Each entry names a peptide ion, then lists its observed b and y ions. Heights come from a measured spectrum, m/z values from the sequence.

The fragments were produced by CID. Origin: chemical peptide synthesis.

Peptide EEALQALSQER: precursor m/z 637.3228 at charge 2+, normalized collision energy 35
175.119(1) y1+
259.092(4) b2+
304.162(10) y2+
330.130(7) b3+
416.220(2) y7++
432.220(20) y3+
443.214(10) b4+
472.762(6) y8++
508.280(10) y9++
519.252(100) y4+
571.272(14) b5+
572.801(21) y10++
632.336(28) y5+
642.309(1) b6+
703.373(65) y6+
755.393(29) b7+
831.432(42) y7+
842.425(7) b8+
944.516(11) y8+
970.484(6) b9+
1015.553(26) y9+
1099.527(8) b10+
1144.596(25) y10+

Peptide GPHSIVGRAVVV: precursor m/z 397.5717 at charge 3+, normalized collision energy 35
118.086(4) y1+
155.081(1) b2+
217.155(6) y2+
246.632(1) b5++
292.140(1) b3+
296.166(1) b6++
316.223(1) y3+
324.677(1) b7++
350.229(1) y7++
379.172(1) b4+
387.260(1) y4+
402.727(1) b8++
406.771(1) y8++
438.246(3) b9++
487.780(24) b10++
492.257(1) b5+
518.817(1) y10++
537.314(100) b11++
543.361(1) y5+
591.325(1) b6+
600.383(2) y6+
648.346(1) b7+
699.451(1) y7+
804.448(1) b8+
875.485(1) b9+
974.553(1) b10+

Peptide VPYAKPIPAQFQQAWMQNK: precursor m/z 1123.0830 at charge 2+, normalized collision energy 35
360.192(4) b3+
389.214(2) y3+
431.229(12) b4+
469.279(1) b9++
520.255(7) y4+
533.308(1) b10++
559.324(25) b5+
606.842(1) b11++
656.377(2) b6+
690.330(1) y11++
706.334(10) y5+
738.856(2) y12++
769.461(40) b7+
770.420(12) b14++
777.371(8) y6+
795.398(1) y13++
843.925(1) y14++
863.459(2) b15++
866.513(1) b8+
905.430(4) y7+
907.972(19) y15++
928.979(1) b16++
937.551(4) b9+
943.491(28) y16++
993.009(3) b17++
1025.022(17) y17++
1033.488(8) y8+
1050.030(10) b18++
1065.609(6) b10+
1073.549(18) y18++
1180.557(10) y9+
1212.678(5) b11+
1308.615(3) y10+
1340.736(6) b12+
1379.652(2) y11+
1468.795(6) b13+
1476.705(78) y12+
1539.832(12) b14+
1589.789(4) y13+
1686.842(100) y14+
1725.911(9) b15+
1814.937(4) y15+
1856.952(6) b16+
1885.974(1) y16+
1985.010(3) b17+